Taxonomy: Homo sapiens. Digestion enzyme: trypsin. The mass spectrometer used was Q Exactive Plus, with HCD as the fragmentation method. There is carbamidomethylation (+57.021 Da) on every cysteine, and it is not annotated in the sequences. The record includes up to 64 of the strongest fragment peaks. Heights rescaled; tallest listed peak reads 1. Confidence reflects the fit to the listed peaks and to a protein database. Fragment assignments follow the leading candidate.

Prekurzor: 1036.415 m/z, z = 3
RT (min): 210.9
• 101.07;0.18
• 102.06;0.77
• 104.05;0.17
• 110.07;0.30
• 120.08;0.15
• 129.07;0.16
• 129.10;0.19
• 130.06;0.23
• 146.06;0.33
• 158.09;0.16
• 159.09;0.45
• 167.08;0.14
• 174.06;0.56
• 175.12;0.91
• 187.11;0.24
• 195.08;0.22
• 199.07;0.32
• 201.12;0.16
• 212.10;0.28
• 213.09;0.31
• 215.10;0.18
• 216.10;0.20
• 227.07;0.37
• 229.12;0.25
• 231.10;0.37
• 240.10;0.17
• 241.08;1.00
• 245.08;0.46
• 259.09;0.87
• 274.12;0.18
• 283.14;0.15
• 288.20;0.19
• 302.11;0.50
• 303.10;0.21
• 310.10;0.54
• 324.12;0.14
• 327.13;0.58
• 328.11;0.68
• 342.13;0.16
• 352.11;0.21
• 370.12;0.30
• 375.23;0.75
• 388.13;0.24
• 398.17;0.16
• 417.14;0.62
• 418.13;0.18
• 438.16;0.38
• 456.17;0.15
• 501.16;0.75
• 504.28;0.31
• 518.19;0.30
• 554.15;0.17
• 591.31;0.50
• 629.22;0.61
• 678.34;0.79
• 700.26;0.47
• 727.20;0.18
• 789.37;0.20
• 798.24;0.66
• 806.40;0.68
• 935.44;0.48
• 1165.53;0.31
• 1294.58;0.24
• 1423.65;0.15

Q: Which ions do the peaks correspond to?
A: y1 +R 175.12, y2 +L 288.20, y3 +S 375.23, y4 +E 504.28, y5 +S 591.31, y6 +S 678.34, y7 +Q 806.40, y8 +E 935.44, y10 +ET 1165.53, y11 +E 1294.58, b1 +(ac)-M 174.06, b2 +E 303.10, b3 +D 418.13, b5 +T(ph)Q 727.20, b6 +A 798.24, y1-NH3 158.09, y7-NH3 789.37, b4-H3PO4 501.16, b5-H3PO4 629.22, b6-H3PO4 700.26, a1 146.06, int DV-CO 187.11, int SL 201.12, int ET-H2O 213.09, int DV 215.10, int QS 216.10, int ED-H2O 227.07, int ID 229.12, int ET 231.10, int EE-H2O 241.08, int ED 245.08, int EE 259.09, int DW-CO 274.12, int DW 302.11, int EEE-H2O 370.12, int EEE 388.13, int DWD 417.14, int EDT(ph)Q 554.15, Imm-Q 101.07, Imm-E 102.06, Imm-M 104.05, Imm-W 159.09

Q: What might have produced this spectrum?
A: (ac)-MEDT(ph)QAIDWDVEEEEETEQSSESLR (confidence 99%)

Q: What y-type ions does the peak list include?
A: y1, y2, y3, y4, y5, y6, y7, y8, y10 and y11.